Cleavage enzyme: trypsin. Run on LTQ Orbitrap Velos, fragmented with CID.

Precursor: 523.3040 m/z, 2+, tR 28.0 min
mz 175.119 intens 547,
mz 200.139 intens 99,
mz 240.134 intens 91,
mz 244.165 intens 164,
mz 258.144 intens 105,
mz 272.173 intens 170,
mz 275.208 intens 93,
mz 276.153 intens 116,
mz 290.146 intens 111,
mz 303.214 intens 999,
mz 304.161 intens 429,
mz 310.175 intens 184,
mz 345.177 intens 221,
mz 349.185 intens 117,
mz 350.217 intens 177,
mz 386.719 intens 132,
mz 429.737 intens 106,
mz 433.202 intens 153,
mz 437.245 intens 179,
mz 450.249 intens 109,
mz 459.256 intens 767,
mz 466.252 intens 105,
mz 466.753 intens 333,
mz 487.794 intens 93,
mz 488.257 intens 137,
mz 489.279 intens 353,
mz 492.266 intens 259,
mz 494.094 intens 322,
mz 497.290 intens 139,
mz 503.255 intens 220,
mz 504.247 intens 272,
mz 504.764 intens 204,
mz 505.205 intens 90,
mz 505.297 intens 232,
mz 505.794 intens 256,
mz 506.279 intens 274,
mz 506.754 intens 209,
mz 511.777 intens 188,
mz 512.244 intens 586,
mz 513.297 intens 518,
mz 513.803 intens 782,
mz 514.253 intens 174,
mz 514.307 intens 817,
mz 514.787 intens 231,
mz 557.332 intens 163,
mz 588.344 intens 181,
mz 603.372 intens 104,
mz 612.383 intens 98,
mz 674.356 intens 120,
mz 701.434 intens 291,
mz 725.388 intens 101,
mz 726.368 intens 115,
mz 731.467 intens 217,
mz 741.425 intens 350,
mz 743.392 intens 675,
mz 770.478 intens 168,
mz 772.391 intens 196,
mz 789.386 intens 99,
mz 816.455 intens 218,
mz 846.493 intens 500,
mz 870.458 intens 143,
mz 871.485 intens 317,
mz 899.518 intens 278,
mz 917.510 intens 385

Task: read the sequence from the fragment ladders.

In neutral form, the 2+ precursor at m/z 523.3040 has a mass of 1044.593 Da.

y ions in order from the C-terminus, measured from water plus a proton (19.018):
y1 175.119: +156.101 = R
y2 303.214: +128.095 = K
y(n) 489.279: +186.065 = a gap consistent with W, or A + D, or E + G
y(n) 588.344: +99.065 = V
y(n) 701.434: +113.090 = L/I
y(n) 816.455: +115.021 = D
y(n) 917.510: +101.055 = T
Remaining mass between the last y ion and MH+: 128.09 = K

b ladder, read from the N-terminal end, beginning with a proton (1.007):
b(n) 345.177: +344.170 = a stretch that the mass alone does not identify
b(n) 557.332: +212.155 = a gap consistent with L/I + V
b(n) 743.392: +186.060 = a gap consistent with W, or A + D, or E + G
b(n) 871.485: +128.093 = K
Last b ion to MH+ minus water: 156.11 = R

Putting the steps together: KTDLV[186.060 Da]KR. This is not a full sequence. L stands for leucine or isoleucine, which have the same mass.

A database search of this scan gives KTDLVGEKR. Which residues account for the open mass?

GE weighs 186.064, for the gap of 186.060.
Calculated mass 1044.593 Da; observed 1044.593 Da.

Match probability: 99%
Peak identities:
175.12 y1
303.21 y2
489.28 y4
588.34 y5
701.43 y6
816.46 y7
917.51 y8
459.26 y8(2+)
345.18 b3
557.33 b5
743.39 b7
871.49 b8
450.25 y8-H2O(2+)
725.39 b7-H2O
726.37 b7-NH3
514.31 precursor-H2O(2+)
514.79 precursor-NH3(2+)